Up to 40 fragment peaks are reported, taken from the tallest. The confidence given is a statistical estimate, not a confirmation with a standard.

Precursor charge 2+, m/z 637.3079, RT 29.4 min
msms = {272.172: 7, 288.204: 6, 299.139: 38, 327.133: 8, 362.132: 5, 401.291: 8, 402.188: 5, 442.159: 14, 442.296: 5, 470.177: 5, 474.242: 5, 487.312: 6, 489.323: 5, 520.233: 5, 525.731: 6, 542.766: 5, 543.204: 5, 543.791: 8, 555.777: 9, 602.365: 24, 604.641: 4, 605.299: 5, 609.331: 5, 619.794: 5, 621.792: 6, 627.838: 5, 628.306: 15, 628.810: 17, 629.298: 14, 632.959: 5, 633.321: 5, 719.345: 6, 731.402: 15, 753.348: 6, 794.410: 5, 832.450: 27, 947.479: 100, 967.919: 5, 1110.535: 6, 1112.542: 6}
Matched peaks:
m/z 288.20: y2
m/z 299.14: a2
m/z 327.13: b2
m/z 401.29: y3
m/z 442.16: b3
m/z 474.24: y8++
m/z 543.20: b4
m/z 555.78: y9++
m/z 602.37: y5
m/z 628.31: parent-H2O++
m/z 628.81: parent-H2O++ isotope
m/z 731.40: y6
m/z 832.45: y7
m/z 947.48: y8
m/z 1110.54: y9
Best candidate: YYDTENSIIR 99%
Formula: C56H84N14O20
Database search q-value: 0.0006
Neutral mass: 1272.601 Da
Order taken from the database: N6-S7, I9-R10

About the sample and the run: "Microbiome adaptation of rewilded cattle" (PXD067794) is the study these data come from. The biological material was derived from Bos taurus. The study examines the gut microbiome of a herd of rewilded cattle foraging on forest plants, grasses and seaweeds, using metagenomics, metaproteomics and plant DNA sequencing. Faecal samples from one collection period were analysed by metaproteomics to see which forages are digested and how microbial functions look. Sample details: material: feces; setting: rewilded free-ranging herd, forest and coastal foraging; extract: microbial cell protein, in-gel tryptic digest. Proteolysis was carried out with trypsin. Instrument: timsTOF Pro.